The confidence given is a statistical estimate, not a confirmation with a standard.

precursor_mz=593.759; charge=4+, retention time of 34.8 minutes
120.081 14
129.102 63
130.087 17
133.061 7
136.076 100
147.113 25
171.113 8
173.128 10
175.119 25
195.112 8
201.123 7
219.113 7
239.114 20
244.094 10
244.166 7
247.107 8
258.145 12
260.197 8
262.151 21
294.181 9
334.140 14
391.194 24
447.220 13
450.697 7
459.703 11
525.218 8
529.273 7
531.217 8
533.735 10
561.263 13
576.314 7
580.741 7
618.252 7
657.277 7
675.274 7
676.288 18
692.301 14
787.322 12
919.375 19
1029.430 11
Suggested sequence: HTEYSGKDMQYIDQDNGNEK
Probability correct: 0.99
Modifications: none; Molecular formula: C98H146N28O39S; Matched intensity: 62%; Bond coverage: 11 of 19; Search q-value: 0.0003; Protein: Glycine--tRNA ligase (glyQS, Q73RR5); Neutral mass: 2371.007 Da
Peak annotations: 129.10: y1-H2O, 130.09: y1-NH3, 136.08: imm Y, 147.11: y1, 239.11: b2, 244.09: internal DQ, 258.15: y2-H2O, 447.22: y4, 450.70: b8-H2O++, 459.70: b8++, 525.22: b9++, 531.22: b4, 561.26: y5, 580.74: b10-NH3++, 618.25: b5, 675.27: b6, 676.29: y6, 787.32: y7-NH3, 919.38: y8

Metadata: The specimen is from Treponema denticola ATCC 35405. The digesting enzyme was trypsin. Fragmentation was carried out by HCD, with Q Exactive as the instrument.